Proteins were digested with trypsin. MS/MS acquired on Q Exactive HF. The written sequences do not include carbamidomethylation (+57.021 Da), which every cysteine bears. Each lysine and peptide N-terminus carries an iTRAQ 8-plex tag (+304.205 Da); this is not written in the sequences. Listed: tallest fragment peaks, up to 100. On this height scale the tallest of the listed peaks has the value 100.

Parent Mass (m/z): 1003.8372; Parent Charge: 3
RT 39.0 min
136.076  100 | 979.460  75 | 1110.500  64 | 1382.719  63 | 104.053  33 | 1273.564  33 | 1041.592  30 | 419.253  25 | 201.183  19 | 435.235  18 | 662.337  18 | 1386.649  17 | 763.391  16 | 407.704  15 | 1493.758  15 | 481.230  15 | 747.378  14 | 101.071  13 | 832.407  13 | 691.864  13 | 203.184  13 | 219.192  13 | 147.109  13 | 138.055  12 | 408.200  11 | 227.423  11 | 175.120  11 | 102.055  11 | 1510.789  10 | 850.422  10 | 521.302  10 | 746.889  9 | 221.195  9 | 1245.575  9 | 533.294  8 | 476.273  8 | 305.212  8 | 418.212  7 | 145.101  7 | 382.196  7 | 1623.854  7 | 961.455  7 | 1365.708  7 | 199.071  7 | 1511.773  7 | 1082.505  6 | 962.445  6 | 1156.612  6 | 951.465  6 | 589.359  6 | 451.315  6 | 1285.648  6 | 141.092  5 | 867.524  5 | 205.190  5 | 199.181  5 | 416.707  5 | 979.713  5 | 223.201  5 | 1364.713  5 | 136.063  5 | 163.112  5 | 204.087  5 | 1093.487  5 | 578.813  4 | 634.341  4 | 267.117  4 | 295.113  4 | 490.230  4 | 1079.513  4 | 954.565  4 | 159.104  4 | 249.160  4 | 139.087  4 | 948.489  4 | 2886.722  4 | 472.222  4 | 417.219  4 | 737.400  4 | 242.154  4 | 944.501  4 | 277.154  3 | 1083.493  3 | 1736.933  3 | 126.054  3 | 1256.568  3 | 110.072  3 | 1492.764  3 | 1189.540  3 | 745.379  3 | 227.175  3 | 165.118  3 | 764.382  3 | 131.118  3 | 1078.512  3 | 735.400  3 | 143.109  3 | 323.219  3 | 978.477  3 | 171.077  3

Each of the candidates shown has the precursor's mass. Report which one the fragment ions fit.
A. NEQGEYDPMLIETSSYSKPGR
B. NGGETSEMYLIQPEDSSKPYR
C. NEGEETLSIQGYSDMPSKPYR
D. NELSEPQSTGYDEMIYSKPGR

B
For the b and y ions, the match counts are 2 for A, 24 for B, 5 for C and 2 for D.

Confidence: very high
Fragment annotation: 175.120 = y1 | 435.235 = y3 | 867.524 = y4 | 954.565 = y5 | 1041.592 = y6 | 521.302 = y6^2+ | 1156.612 = y7 | 578.813 = y7^2+ | 1285.648 = y8 | 1382.719 = y9 | 691.864 = y9^2+ | 1510.789 = y10 | 1623.854 = y11 | 1736.933 = y12 | 419.253 = b1 | 476.273 = b2 | 533.294 = b3 | 662.337 = b4 | 763.391 = b5 | 850.422 = b6 | 979.460 = b7 | 1110.500 = b8 | 1273.564 = b9 | 1386.649 = b10 | 418.212 = y3-NH3 | 634.341 = y8-H2O^2+ | 1364.713 = y9-H2O | 1365.708 = y9-NH3 | 1492.764 = y10-H2O | 1493.758 = y10-NH3 | 746.889 = y10-H2O^2+ | 747.378 = y10-NH3^2+ | 745.379 = b5-H2O | 832.407 = b6-H2O | 961.455 = b7-H2O | 962.445 = b7-NH3 | 1093.487 = b8-NH3 | 951.465 = a7 | 1082.505 = a8 | 1245.575 = a9 | 199.181 = internal-LI-CO | 227.175 = internal-LI | 249.160 = internal-YL-CO | 267.117 = internal-MY-CO | 277.154 = internal-YL | 295.113 = internal-MY | 948.489 = internal-PEDSSK | 101.071 = imm Q | 102.055 = imm E | 104.053 = imm M | 136.076 = imm Y | 305.212 = cleaved tag